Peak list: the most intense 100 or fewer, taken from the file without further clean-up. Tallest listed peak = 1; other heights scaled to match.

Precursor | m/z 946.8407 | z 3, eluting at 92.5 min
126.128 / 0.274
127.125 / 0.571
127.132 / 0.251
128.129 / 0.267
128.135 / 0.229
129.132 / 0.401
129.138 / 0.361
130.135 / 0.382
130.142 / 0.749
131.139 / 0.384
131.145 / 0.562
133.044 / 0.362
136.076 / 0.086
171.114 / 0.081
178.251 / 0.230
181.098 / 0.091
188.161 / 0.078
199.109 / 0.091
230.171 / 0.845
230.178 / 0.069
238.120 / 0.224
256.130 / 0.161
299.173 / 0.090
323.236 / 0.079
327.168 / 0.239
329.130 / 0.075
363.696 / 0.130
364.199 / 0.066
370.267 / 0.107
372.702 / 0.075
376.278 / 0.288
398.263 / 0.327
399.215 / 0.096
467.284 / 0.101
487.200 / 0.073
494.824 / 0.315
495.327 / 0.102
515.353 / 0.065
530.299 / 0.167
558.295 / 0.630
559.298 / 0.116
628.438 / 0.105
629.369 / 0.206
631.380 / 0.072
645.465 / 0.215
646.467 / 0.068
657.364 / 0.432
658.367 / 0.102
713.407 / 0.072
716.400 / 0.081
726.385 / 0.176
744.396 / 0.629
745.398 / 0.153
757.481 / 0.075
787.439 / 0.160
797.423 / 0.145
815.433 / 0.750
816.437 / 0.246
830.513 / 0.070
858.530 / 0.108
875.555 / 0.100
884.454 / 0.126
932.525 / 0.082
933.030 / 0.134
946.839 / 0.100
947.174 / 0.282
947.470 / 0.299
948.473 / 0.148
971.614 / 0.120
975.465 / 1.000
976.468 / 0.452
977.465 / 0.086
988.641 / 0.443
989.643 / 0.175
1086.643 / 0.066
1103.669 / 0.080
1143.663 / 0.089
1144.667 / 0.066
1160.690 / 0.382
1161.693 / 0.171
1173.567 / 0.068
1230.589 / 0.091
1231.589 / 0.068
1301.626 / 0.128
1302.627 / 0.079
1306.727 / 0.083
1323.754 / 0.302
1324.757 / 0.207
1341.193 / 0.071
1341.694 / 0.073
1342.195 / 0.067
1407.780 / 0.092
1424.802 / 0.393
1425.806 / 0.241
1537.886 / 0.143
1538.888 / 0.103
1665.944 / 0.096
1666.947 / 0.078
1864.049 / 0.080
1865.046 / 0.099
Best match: [TMT6plex]-PAC[Carbamidomethyl]VSAC[Carbamidomethyl]PTGALTYGDITELRK[TMT6plex] - confident, 99%
Modified residues: a TMT 6/10/11-plex tag on the N-terminus, carbamidomethylation on C3, carbamidomethylation on C7 and a TMT 6/10/11-plex tag on K22
Elemental formula: C117[13C]8H206N30[15N]2O38S2
Theoretical neutral mass: 2837.4821 Da
Error: +6.4 ppm
Share of listed intensity explained: 92%
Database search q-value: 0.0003
Protein match: 4Fe-4S ferredoxin iron-sulfur binding domain protein (Dhaf_3360, B8G2M8)
Observed mass: 2837.500 Da
Peak annotations: 376.278 -> y1, 645.465 -> y3, 323.236 -> y3^2, 875.555 -> y5, 988.641 -> y6, 494.824 -> y6^2, 1103.669 -> y7, 1160.690 -> y8, 1323.754 -> y9, 1424.802 -> y10, 1537.886 -> y11, 1665.944 -> y13, 1864.049 -> y15, 932.525 -> y15^2, 398.263 -> b2, 558.295 -> b3, 657.364 -> b4, 744.396 -> b5, 815.433 -> b6, 975.465 -> b7, 1173.567 -> b9, 1230.589 -> b10, 1301.626 -> b11, 515.353 -> y2-NH3, 628.438 -> y3-NH3, 757.481 -> y4-NH3, 858.530 -> y5-NH3, 971.614 -> y6-NH3, 1086.643 -> y7-NH3, 1143.663 -> y8-NH3, 1306.727 -> y9-NH3, 1407.780 -> y10-NH3, 726.385 -> b5-H2O, 797.423 -> b6-H2O, 370.267 -> a2, 530.299 -> a3, 629.369 -> a4, 716.400 -> a5, 787.439 -> a6, 947.470 -> a7, 946.839 -> p^3, 171.114 -> int PT-CO, 181.098 -> int PT-H2O, 199.109 -> int PT, 238.120 -> int PTG-H2O, 256.130 -> int PTG, 327.168 -> int PTGA, 329.130 -> int AC[Carbamidomethyl]P, 133.044 -> imm(C(cam)), 136.076 -> imm(Y), 230.171 -> tag ion, 126.128 -> reporter ion, 127.125 -> reporter ion, 127.132 -> reporter ion, 128.129 -> reporter ion, 128.135 -> reporter ion, 129.132 -> reporter ion, 129.138 -> reporter ion, 130.135 -> reporter ion, 130.142 -> reporter ion, 131.139 -> reporter ion, 131.145 -> reporter ion, 495.327 -> y6^2 iso1, 559.298 -> b3 iso1, 646.467 -> y3 iso1, 658.367 -> b4 iso1, 745.398 -> b5 iso1, 816.437 -> b6 iso1, 933.030 -> y15^2 iso1, 947.174 -> p^3 iso1, 948.473 -> a7 iso1, 976.468 -> b7 iso1, 977.465 -> b7 iso2, 989.643 -> y6 iso1, 1144.667 -> y8-NH3 iso1, 1161.693 -> y8 iso1, 1231.589 -> b10 iso1, 1302.627 -> b11 iso1, 1324.757 -> y9 iso1, 1425.806 -> y10 iso1, 1538.888 -> y11 iso1, 1666.947 -> y13 iso1, 1865.046 -> y15 iso1

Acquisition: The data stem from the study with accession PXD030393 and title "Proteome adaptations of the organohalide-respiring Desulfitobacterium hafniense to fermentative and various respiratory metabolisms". The sample material stems from Desulfitobacterium hafniense DCB-2. Recorded for this sample: strain: DCB-2; material: cells; extract: OFF-Gel peptide fraction; fraction: 07. The protein sample was treated with trypsin for digestion. Spectra were recorded on Orbitrap Fusion Lumos using HCD fragmentation.